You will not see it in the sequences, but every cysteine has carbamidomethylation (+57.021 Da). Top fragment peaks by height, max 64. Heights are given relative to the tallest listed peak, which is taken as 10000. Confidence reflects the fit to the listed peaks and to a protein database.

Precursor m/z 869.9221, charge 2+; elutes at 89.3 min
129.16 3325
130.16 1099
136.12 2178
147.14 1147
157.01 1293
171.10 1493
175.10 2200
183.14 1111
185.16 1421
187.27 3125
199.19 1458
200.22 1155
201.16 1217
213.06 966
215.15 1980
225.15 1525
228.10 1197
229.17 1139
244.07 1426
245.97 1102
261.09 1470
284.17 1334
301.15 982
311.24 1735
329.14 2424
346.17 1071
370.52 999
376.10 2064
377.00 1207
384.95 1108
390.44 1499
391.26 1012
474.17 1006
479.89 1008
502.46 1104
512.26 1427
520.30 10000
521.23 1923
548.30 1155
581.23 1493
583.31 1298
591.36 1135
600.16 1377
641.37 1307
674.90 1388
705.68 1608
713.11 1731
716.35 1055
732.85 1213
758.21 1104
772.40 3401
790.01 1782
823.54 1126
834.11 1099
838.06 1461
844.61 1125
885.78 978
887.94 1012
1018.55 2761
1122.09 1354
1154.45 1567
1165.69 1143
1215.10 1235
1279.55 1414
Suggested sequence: TLNMNFFVHDPFTR
Probability: 99%
Alternatives: -
Chemical formula: C80H115N21O21S
Mass error: -0.0 ppm
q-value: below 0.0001
Order not shown by the fragments: T1-L2, F7-V8, H9-D10, P11-T13
Peak assignments:
129.16 3325 = n/a
130.16 1099 = n/a
136.12 2178 = n/a
147.14 1147 = n/a
157.01 1293 = n/a
171.10 1493 = n/a
175.10 2200 = y1
183.14 1111 = n/a
185.16 1421 = n/a
187.27 3125 = a2
199.19 1458 = n/a
200.22 1155 = n/a
201.16 1217 = n/a
213.06 966 = n/a
215.15 1980 = b2
225.15 1525 = n/a
228.10 1197 = n/a
229.17 1139 = n/a
244.07 1426 = n/a
245.97 1102 = n/a
261.09 1470 = n/a
284.17 1334 = n/a
301.15 982 = a3
311.24 1735 = b3-H2O
329.14 2424 = b3
346.17 1071 = n/a
370.52 999 = n/a
376.10 2064 = n/a
377.00 1207 = n/a
384.95 1108 = n/a
390.44 1499 = n/a
391.26 1012 = n/a
474.17 1006 = n/a
479.89 1008 = n/a
502.46 1104 = n/a
512.26 1427 = n/a
520.30 10000 = y4
521.23 1923 = y4 M+1
548.30 1155 = n/a
581.23 1493 = n/a
583.31 1298 = y9(2+)
591.36 1135 = n/a
600.16 1377 = n/a
641.37 1307 = n/a
674.90 1388 = n/a
705.68 1608 = n/a
713.11 1731 = n/a
716.35 1055 = n/a
732.85 1213 = n/a
758.21 1104 = n/a
772.40 3401 = y6
790.01 1782 = n/a
823.54 1126 = n/a
834.11 1099 = n/a
838.06 1461 = n/a
844.61 1125 = n/a
885.78 978 = n/a
887.94 1012 = n/a
1018.55 2761 = y8
1122.09 1354 = n/a
1154.45 1567 = n/a
1165.69 1143 = y9
1215.10 1235 = n/a
1279.55 1414 = y10

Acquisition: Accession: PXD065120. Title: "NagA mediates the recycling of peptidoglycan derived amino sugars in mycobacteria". The sample comes from Mycolicibacterium smegmatis. Sample conditions: material: whole cells; medium: Middlebrook 7H9; time: mid-exponential phase (OD600 0.8); genotype: nagA deletion mutant. Digest: trypsin. Spectra from Orbitrap Fusion. Fragments were measured at unit resolution, so match them within 0.5 m/z.